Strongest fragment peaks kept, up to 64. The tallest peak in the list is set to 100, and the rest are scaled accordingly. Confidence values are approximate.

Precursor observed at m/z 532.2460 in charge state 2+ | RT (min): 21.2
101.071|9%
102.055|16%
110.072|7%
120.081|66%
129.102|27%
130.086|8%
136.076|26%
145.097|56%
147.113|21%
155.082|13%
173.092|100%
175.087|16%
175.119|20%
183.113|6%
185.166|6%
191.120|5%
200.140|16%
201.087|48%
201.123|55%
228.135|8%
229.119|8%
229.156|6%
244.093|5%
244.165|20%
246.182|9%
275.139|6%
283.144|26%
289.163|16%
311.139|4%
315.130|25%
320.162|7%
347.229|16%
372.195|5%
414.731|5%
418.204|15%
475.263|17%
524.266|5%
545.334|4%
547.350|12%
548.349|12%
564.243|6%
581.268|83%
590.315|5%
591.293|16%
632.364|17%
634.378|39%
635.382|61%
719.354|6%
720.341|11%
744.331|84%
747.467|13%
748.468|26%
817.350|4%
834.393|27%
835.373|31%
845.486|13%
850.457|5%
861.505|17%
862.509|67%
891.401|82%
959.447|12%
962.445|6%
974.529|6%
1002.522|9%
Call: TAFYYENR (confident)
Modifications: none | Error: +0.4 ppm | Explained intensity: 45% | Cleavages seen: 7 of 7 | Residues whose order the peaks leave open: none
Labelled peaks:
m/z 173.09: b2
m/z 744.33: y5
m/z 581.27: y4
m/z 891.40: y6
m/z 120.08: imm. F
m/z 145.10: a2
m/z 283.14: int. FY-CO
m/z 136.08: imm. Y
m/z 175.12: y1
m/z 289.16: y2
m/z 102.06: imm. E
m/z 418.20: y3
m/z 155.08: b2-H2O
m/z 320.16: b3
m/z 564.24: y4-NH3
m/z 962.45: y7
m/z 244.09: int. EN
m/z 311.14: int. FY

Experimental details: The study covers Cellulophaga lytica and Pseudosulfitobacter pseudonitzschiae. Recorded for this sample: material: cells from agar colonies; medium: RMAR agar (1.2% agar). The digest was prepared with trypsin. MS2 spectra: HCD, acquired on Orbitrap Exploris 480.